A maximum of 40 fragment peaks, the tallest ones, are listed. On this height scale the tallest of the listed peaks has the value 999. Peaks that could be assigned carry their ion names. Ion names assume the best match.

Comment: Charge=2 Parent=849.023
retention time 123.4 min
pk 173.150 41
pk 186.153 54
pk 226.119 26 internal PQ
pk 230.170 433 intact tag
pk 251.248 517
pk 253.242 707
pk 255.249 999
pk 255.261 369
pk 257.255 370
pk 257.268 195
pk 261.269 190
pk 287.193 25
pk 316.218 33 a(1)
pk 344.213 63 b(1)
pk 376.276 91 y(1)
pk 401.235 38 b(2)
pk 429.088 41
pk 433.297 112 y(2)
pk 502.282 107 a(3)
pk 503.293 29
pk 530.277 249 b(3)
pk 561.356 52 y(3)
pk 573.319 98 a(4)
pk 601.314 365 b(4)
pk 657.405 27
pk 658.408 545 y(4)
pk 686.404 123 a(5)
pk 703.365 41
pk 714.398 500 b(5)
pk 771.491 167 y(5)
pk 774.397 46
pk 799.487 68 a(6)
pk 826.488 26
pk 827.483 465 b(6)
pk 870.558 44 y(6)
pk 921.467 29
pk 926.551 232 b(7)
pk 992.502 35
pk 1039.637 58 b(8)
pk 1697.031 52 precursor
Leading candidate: [+229.1629]-NGEALLVLPQGK[+229.1629]
Confidence: 99%
Calculated mass: 1696.0289 Da
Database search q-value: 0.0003
Measured neutral mass: 1696.031 Da
Order taken from the database: none

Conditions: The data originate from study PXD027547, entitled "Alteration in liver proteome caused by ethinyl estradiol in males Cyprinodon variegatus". The sample under study is from Cyprinodon variegatus. Digestion of the proteins employed trypsin. Which instrument? LTQ Orbitrap Elite.